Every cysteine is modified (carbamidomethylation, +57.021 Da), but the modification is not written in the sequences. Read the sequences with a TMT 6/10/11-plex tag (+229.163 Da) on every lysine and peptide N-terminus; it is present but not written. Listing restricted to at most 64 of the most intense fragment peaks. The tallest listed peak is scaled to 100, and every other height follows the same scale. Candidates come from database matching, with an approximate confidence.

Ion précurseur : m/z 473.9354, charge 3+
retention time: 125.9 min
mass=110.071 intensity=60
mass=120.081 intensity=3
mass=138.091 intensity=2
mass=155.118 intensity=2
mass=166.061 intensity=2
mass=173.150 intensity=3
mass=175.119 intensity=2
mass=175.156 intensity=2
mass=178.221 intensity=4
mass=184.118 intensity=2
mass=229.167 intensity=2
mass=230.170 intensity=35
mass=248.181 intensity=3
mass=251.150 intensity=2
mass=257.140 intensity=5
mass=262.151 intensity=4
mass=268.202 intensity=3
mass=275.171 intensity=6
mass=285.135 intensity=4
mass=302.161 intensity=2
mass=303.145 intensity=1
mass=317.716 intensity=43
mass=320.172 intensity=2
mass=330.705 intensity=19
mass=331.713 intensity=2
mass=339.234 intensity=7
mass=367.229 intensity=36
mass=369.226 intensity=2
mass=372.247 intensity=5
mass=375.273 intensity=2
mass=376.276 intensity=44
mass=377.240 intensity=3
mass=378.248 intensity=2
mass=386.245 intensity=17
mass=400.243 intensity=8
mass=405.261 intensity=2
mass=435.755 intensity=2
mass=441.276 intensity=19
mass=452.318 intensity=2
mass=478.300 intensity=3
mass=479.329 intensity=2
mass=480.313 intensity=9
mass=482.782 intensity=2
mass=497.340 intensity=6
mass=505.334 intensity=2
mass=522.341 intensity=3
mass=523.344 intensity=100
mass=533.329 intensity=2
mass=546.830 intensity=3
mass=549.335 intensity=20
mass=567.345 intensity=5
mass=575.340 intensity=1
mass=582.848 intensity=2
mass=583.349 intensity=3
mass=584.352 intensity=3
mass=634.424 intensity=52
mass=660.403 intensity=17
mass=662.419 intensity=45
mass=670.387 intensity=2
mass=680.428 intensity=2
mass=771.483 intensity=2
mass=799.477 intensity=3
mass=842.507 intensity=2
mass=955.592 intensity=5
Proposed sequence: HIS(+79.97)IHFK
Estimated probability: 0.99
Also possible: none
Modified residues: phosphorylation on S3
Precursor mass error: +0.2 ppm
Share of listed intensity explained: 70%
Protein: Biliverdin reductase A (Blvra, Q9CY64)
Taxon: Mus musculus
Order not fixed by the main ion series: S3-I4
Labelled peaks:
- 376.276: y1
- 523.344: y2
- 660.403: y3
- 330.705: y3^2
- 367.229: b1
- 184.118: b1^2
- 480.313: b2
- 505.334: y2-18
- 842.507: y5-98
- 955.592: y6-98
- 478.300: y6-98^2
- 549.335: b3-98
- 275.171: b3-98^2
- 662.419: b4-98
- 331.713: b4-98^2
- 799.477: b5-98
- 400.243: b5-98^2
- 339.234: a1
- 452.318: a2
- 441.276: parent-98^3
- 251.150: internal-IH
- 257.140: internal-HF-28
- 285.135: internal-HF
- 110.071: imm(H)
- 120.081: imm(F)
- 230.170: intact tag

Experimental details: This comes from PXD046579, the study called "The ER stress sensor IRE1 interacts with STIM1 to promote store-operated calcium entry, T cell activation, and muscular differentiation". The analysed material came from Mus musculus. Conditions of this sample: strain: mouse embryonic fibroblasts; material: cells; medium: 25 mM glucose medium; extract: Fe-NTA phosphopeptide enrichment; mixed genotypes: IRE1 knockout and IRE1 knockout with IRE1-HA re-expression. Proteins were subjected to digestion with trypsin. Instrument used: Orbitrap Fusion Lumos. Fragmentation used: HCD.